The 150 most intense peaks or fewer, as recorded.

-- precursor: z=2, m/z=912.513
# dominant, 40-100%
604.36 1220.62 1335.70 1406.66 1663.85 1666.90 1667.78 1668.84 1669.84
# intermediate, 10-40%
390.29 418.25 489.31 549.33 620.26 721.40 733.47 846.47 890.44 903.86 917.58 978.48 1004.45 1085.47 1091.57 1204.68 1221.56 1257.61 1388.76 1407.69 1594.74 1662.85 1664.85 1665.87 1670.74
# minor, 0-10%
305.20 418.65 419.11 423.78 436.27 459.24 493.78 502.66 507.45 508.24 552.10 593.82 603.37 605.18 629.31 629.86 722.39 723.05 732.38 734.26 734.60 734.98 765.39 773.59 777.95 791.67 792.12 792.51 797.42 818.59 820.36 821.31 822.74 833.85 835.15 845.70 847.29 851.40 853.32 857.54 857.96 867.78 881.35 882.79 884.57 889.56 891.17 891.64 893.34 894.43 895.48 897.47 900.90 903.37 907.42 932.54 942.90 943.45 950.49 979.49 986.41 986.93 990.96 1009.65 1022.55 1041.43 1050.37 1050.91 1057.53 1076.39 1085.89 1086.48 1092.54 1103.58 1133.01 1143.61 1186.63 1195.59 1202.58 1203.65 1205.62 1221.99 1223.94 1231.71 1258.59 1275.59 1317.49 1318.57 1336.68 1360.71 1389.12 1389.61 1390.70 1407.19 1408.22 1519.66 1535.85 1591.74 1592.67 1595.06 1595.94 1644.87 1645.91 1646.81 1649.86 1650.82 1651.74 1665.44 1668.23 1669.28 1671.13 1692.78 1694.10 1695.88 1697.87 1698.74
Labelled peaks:
390.29,a1
418.25,b1
436.27,y3
489.31,b2
549.33,y4
604.36,b3
605.18,b3 isotope
620.26,y5
721.40,y6
722.39,y6 isotope
733.47,b4
820.36,y7
821.31,y7 isotope
846.47,b5
847.29,b5 isotope
890.44,y8-NH3
903.37,prec-H2O 2+
907.42,y8
917.58,b6
978.48,y9
979.49,y9 isotope
1004.45,b7
1091.57,y10
1092.54,y10 isotope
1103.58,b8
1186.63,b9-H2O
1202.58,y11-H2O
1203.65,y11-NH3
1204.68,b9
1205.62,b9 isotope
1220.62,y11
1221.56,y11 isotope
1257.61,b10-H2O
1258.59,b10-H2O isotope
1275.59,b10
1335.70,y12
1336.68,y12 isotope
1388.76,b11
1406.66,y13
1535.85,b12
1649.86,b13
1650.82,b13 isotope
Hits:
1. [+304.2071]-LADELASVTALFNR [99%]
Formula: C75[13C]7H135N19[15N]2O25
Calculated monoisotopic mass: 1823.0114 Da
Matched intensity: 49%
Bond coverage: 13 of 13
Measured neutral mass: 1823.011 Da
Stretches of unproven order: none

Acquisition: Taxonomy: Streptomyces formicae. Sample conditions: material: whole-cell biomass; medium: SFM agar; time: 5 days growth. Enzyme: trypsin. Acquisition details: instrument Orbitrap Eclipse, fragmentation CID. Fragment masses are of low resolution, good to about 0.5 m/z.